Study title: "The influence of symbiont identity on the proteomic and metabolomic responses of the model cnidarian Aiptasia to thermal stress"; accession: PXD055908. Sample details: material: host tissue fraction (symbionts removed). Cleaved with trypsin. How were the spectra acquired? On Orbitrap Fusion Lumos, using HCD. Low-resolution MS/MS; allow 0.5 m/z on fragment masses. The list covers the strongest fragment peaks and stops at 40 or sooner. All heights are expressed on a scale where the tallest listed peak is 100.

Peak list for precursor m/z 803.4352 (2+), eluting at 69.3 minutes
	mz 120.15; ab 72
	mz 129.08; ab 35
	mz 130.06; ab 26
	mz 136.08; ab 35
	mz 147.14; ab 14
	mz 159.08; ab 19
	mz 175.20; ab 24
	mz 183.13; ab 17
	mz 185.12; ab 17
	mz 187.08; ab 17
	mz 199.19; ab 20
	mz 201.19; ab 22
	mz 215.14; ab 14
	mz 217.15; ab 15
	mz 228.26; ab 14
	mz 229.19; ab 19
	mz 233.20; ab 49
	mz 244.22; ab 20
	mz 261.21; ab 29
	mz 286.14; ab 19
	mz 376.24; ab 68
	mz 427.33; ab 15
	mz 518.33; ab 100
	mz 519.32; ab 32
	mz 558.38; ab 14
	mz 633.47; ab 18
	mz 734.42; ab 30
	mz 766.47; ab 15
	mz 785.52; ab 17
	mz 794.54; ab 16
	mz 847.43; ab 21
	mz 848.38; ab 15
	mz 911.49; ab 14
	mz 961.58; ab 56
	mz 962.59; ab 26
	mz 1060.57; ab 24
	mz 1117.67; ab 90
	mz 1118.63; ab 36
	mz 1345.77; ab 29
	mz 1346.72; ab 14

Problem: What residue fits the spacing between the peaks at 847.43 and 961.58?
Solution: A difference of 114.15 is observed; it matches asparagine (N), residue mass 114.04.

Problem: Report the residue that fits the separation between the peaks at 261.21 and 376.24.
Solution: The gap comes to 115.03. The residue that fits is aspartate (D), residue mass 115.03.

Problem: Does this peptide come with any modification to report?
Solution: Modifications to report: none.

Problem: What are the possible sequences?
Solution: FIDIGVNLTDPVFR, probability 0.99

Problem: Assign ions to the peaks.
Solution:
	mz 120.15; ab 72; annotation n/a
	mz 129.08; ab 35; annotation n/a
	mz 130.06; ab 26; annotation n/a
	mz 136.08; ab 35; annotation n/a
	mz 147.14; ab 14; annotation n/a
	mz 159.08; ab 19; annotation n/a
	mz 175.20; ab 24; annotation y1
	mz 183.13; ab 17; annotation n/a
	mz 185.12; ab 17; annotation n/a
	mz 187.08; ab 17; annotation n/a
	mz 199.19; ab 20; annotation n/a
	mz 201.19; ab 22; annotation n/a
	mz 215.14; ab 14; annotation n/a
	mz 217.15; ab 15; annotation n/a
	mz 228.26; ab 14; annotation n/a
	mz 229.19; ab 19; annotation n/a
	mz 233.20; ab 49; annotation a2
	mz 244.22; ab 20; annotation b2-NH3
	mz 261.21; ab 29; annotation b2
	mz 286.14; ab 19; annotation n/a
	mz 376.24; ab 68; annotation b3
	mz 427.33; ab 15; annotation n/a
	mz 518.33; ab 100; annotation y4
	mz 519.32; ab 32; annotation y4 13C
	mz 558.38; ab 14; annotation n/a
	mz 633.47; ab 18; annotation y5
	mz 734.42; ab 30; annotation y6
	mz 766.47; ab 15; annotation n/a
	mz 785.52; ab 17; annotation n/a
	mz 794.54; ab 16; annotation precursor-H2O++
	mz 847.43; ab 21; annotation y7
	mz 848.38; ab 15; annotation n/a
	mz 911.49; ab 14; annotation n/a
	mz 961.58; ab 56; annotation y8
	mz 962.59; ab 26; annotation y8 13C
	mz 1060.57; ab 24; annotation y9
	mz 1117.67; ab 90; annotation y10
	mz 1118.63; ab 36; annotation y10 13C
	mz 1345.77; ab 29; annotation y12
	mz 1346.72; ab 14; annotation y12 13C

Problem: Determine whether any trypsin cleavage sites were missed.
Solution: Missed sites: 0.

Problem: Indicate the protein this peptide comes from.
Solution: Deoxyribonuclease TATDN1 (A0A913X4G4), residues 12 to 25.

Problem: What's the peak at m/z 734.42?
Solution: m/z 734.42 is assigned as y6, that is, the last 6 residues (TDPVFR), charge 1+.